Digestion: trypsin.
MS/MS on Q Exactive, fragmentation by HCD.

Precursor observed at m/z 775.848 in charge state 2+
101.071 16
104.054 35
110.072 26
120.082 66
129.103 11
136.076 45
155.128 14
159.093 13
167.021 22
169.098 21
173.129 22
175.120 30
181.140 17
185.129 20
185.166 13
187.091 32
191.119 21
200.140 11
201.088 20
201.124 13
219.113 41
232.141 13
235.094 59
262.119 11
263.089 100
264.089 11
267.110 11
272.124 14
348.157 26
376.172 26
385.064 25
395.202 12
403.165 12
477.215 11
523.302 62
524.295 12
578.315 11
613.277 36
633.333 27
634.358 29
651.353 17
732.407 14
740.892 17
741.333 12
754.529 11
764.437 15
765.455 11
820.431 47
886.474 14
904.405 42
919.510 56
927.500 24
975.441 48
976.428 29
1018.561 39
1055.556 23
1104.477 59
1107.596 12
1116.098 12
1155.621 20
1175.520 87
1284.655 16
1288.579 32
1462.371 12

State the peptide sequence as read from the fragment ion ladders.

A neutral mass of 1549.681 Da follows from the precursor at m/z 775.848 with charge 2+.

y series read C-terminus first; origin at water plus a proton (19.018):
y1 175.120: +156.102 = R
y2 232.141: +57.021 = G
y3 395.202: +163.061 = Y
y5 613.277: +218.075 = perhaps A + M(+15.99), or M + S (order unknown)
y6 741.333: +128.056 = Q
y7 904.405: +163.072 = Y
y8 975.441: +71.036 = A
y9 1104.477: +129.036 = E
y10 1175.520: +71.043 = A
Last y ion to whole peptide (MH+): 375.17 = a gap of unknown composition

b series, reading in from the N-terminus, initial value a proton (1.007):
b2 263.089: +262.082 = perhaps D + F, or D + M(+15.99), or M + M (order unknown)
b3 376.172: +113.083 = L/I

Together the steps give [262.082 Da]LAEAYQ[218.075 Da]YGR, with each open stretch written as its mass. L is written for L/I.

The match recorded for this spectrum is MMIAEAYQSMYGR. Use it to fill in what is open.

MM weighs 262.081, for the gap of 262.082.
SM weighs 218.073, for the gap of 218.075.
The peptide's calculated mass is 1549.673 Da.

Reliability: 99%
Fragment assignments: 101.071: Q immonium; 104.054: M immonium; 136.076: Y immonium; 175.120: y1; 232.141: y2; 235.094: a2; 263.089: b2; 272.124: AEA internal; 376.172: b3; 395.202: y3; 613.277: y5; 741.333: y6; 904.405: y7; 975.441: y8; 1104.477: y9; 1175.520: y10; 1288.579: y11
Likely co-fragmented peptide: APVEHVVADAGAFLR (2+, m/z 776.42): 169.098: b2; 633.333: b6; 732.407: b7; 820.431: y8; 1155.621: y11